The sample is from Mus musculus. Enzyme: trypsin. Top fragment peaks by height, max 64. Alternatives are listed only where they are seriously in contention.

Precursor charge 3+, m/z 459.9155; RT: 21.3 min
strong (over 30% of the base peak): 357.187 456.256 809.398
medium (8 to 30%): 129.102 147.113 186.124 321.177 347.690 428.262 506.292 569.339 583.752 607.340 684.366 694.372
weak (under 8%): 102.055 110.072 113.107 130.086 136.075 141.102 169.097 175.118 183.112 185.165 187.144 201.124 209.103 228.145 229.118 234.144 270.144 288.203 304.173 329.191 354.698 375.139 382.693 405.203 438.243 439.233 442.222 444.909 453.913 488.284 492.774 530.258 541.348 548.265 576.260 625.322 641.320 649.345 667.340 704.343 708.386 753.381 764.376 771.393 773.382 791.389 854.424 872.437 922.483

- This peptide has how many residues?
  Its length is 12 residues.

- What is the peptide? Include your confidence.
  RAEVLDSTK[Carbamidomethyl]SSK, probability 0.90

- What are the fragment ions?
  102.055 imm(E)
129.102 y_1-18
130.086 y_1-17
147.113 y_1
201.124 int(EV-28)
228.145 b_2
229.118 int(EV)
234.144 y_2
304.173 y_5^2+
321.177 y_3
329.191 a_3
347.690 y_6^2+
357.187 b_3
405.203 y_7^2+
428.262 a_4
438.243 b_4-18
439.233 b_4-17
453.913 p-18^3+
456.256 b_4
488.284 y_4-18
506.292 y_4
541.348 a_5
569.339 b_5
607.340 y_5
667.340 b_6-17
684.366 b_6
694.372 y_6
753.381 b_7-18
771.393 b_7
791.389 y_7-18
809.398 y_7
922.483 y_8

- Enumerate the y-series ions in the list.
  y1, y2, y3, y4, y5, y6, y7 and y8.